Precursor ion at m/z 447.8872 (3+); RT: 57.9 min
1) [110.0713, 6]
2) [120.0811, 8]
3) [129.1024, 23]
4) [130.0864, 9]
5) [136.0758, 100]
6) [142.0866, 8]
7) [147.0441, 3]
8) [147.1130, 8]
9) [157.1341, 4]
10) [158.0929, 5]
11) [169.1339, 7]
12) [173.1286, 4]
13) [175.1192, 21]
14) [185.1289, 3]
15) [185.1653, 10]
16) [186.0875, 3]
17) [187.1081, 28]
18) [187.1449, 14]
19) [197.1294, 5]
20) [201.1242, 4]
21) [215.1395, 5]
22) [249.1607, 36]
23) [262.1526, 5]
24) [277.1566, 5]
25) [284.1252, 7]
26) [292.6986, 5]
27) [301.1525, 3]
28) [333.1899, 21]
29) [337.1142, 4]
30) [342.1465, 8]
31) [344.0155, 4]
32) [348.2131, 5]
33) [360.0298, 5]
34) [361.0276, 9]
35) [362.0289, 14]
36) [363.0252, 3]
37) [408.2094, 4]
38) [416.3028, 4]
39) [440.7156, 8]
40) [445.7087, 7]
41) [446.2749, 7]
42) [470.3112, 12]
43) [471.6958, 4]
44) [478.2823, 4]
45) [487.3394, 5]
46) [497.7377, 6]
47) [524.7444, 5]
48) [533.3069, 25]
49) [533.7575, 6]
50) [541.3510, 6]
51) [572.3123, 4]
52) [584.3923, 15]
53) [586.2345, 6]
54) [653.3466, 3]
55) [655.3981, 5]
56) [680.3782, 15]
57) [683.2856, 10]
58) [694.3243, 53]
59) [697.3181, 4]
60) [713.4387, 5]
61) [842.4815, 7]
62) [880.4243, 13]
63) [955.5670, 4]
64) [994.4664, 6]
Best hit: YLANK(cm)C(cm)SIASR
Certainty: likely
Precursor neutral mass: 1340.640 Da
Identified fragments: 136.0758 -> imm Y; 157.1341 -> LA-CO internal; 158.0929 -> y1-NH3; 173.1286 -> SI-CO internal; 175.1192 -> y1; 185.1289 -> LA internal; 186.0875 -> AN internal; 201.1242 -> SI internal; 249.1607 -> a2; 262.1526 -> y2; 277.1566 -> b2; 301.1525 -> NK(cm) internal; 333.1899 -> y3; 440.7156 -> y7++; 446.2749 -> y4; 497.7377 -> y8++; 524.7444 -> y9-NH3++; 533.3069 -> y5; 694.3243 -> y6; 880.4243 -> y7; 994.4664 -> y8

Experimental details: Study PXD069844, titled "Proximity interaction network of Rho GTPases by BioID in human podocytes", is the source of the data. Sample organism: Homo sapiens. Sample details: material: immortalized podocytes, streptavidin pulldown; treatment: BioID bait Cdc42; genotype: wild type. The digestion used trypsin. What were the spectra measured on? Orbitrap Fusion.